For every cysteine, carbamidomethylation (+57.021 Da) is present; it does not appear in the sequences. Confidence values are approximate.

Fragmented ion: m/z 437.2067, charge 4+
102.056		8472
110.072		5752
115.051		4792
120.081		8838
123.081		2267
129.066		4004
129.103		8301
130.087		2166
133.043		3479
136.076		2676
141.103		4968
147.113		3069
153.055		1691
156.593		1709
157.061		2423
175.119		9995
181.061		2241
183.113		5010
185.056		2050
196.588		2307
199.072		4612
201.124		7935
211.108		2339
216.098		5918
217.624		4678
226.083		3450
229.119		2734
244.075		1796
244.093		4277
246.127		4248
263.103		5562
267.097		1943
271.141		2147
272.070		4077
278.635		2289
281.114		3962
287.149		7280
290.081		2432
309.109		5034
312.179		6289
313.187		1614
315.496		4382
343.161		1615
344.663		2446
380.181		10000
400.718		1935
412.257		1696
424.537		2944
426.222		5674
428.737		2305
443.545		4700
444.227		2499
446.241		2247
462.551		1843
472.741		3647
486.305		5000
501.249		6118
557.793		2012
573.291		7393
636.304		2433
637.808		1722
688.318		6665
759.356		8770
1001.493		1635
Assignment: NEVECLK[GG]ADFNHR
Posterior probability: 99%
Mods: a diglycine remnant of ubiquitin on K7
Elemental formula: C72H112N24O25S
Monoisotopic mass: 1744.7951 Da
Error: +1.5 ppm
Intensity explained: 56%
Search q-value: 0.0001
From protein: Transmembrane protein 39A (TMEM39A, Q9NV64)
Protein's organism: Homo sapiens
Peak labels:
mz,ion
102.056,imm E
110.072,imm H
120.081,imm F
133.043,imm C(cam)
156.593,y2(2+)
175.119,y1
201.124,int EV-CO
211.108,int EV-H2O
216.098,a2
226.083,b2-H2O
229.119,int EV
244.093,b2
263.103,int DF
272.070,int EC-H2O
278.635,y4-NH3(2+)
287.149,y4(2+)
290.081,int EC
312.179,y2
343.161,b3
344.663,y5(2+)
380.181,y6(2+)
426.222,y3
501.249,y7(2+)
557.793,y8(2+)
573.291,y4
637.808,y9(2+)
688.318,y5
759.356,y6
1001.493,y7

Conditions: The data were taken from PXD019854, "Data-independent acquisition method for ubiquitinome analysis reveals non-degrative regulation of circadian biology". The origin of the sample is Homo sapiens. Digest: trypsin. The peptide ions were fragmented by HCD; the mass spectrometer was Q Exactive.